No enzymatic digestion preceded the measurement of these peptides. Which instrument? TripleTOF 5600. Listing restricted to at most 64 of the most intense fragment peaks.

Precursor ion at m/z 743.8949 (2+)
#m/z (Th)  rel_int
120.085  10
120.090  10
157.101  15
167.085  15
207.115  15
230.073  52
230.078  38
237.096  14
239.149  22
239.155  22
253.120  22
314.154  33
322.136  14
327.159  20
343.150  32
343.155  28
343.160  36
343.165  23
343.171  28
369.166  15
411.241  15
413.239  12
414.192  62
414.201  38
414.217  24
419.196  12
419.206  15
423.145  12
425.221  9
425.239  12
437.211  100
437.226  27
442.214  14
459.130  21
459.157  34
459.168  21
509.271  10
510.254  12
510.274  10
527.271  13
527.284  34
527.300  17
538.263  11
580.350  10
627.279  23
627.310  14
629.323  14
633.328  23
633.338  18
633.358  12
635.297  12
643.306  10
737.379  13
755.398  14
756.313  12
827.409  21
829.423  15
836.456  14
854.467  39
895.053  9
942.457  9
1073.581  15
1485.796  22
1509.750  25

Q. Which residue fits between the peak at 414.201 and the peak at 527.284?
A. The gap is 113.083, which matches leucine or isoleucine (L/I), residue mass 113.084.

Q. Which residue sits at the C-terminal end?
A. Serine [S].

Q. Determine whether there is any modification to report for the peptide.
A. No, nothing to report.

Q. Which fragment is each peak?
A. 230.078 = b2; 253.120 = y2; 343.160 = b3; 413.239 = internal AIID; 414.201 = b4; 419.196 = y4-H2O; 425.239 = internal IDVP; 437.211 = y4; 509.271 = b5-H2O; 510.254 = b5-NH3; 527.284 = b5; 633.328 = y6; 737.379 = b7-H2O; 755.398 = b7; 829.423 = y8-H2O; 836.456 = b8-H2O; 854.467 = b8

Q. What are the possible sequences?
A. DNIAIIDVPVPSFS
Probability: 99%

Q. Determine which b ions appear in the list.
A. b2, b3, b4, b5, b7 and b8.

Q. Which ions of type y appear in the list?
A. y2, y4 and y6.